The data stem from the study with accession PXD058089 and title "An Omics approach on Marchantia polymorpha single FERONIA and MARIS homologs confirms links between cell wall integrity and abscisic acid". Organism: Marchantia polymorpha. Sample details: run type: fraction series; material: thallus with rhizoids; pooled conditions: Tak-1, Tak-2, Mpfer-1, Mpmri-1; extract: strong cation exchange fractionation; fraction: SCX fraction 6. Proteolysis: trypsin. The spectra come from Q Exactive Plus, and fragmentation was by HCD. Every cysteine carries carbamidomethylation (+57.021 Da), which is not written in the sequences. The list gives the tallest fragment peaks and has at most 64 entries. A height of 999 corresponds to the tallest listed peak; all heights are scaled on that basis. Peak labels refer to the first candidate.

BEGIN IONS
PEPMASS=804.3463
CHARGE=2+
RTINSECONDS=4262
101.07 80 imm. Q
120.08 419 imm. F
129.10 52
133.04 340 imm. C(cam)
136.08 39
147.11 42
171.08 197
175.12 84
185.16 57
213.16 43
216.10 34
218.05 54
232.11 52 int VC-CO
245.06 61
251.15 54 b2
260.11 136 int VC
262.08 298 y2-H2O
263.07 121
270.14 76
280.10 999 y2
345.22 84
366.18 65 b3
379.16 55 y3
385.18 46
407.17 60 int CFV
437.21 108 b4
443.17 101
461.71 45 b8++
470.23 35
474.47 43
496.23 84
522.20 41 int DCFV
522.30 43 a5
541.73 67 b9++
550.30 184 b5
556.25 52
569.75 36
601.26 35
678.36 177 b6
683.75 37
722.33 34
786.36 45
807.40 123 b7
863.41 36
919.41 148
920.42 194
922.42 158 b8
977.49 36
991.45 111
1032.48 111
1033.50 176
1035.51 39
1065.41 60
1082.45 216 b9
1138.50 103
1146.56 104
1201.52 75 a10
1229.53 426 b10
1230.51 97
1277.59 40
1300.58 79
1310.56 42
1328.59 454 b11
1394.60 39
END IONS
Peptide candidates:
* LHDALQEDCFVCT	near certain, 99%
Modifications: only the fixed ones
Molecular formula: C67H102N18O24S2
Calculated mass: 1606.6756 Da
Backbone bonds with an ion: 10 of 12
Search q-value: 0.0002
From protein: GST N-terminal domain-containing protein (Mp_6g01520, A0AAF6BMF4)
Location: 266-278
Precursor neutral mass: 1606.678 Da